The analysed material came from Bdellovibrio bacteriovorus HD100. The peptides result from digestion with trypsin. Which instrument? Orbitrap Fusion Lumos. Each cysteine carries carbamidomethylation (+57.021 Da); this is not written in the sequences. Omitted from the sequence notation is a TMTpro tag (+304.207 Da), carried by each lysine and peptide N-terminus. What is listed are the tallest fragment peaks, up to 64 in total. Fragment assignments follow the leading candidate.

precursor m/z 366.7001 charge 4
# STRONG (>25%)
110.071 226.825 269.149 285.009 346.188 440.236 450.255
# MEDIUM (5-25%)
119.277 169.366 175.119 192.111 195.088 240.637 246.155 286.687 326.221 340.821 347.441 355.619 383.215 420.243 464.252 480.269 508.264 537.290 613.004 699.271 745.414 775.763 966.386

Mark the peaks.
{"y4": 440.24, "y5(2+)": 269.15, "b3(2+)": 346.19, "immonium H": 110.07, "y5": 537.29, "b1": 420.24, "y3": 383.22, "b5(2+)": 464.25, "internal DRVH": 508.26, "y2": 246.16, "y1": 175.12, "internal GH": 195.09, "y3(2+)": 192.11}

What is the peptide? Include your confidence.
DDRVHPGHAR
Certainty: 99%
Alternatives: none

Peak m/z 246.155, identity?
m/z 246.155 is y2: the last 2 residues (AR), charge 1+.

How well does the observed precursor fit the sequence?
The computed m/z is 366.7001; the error is therefore -0.1 ppm.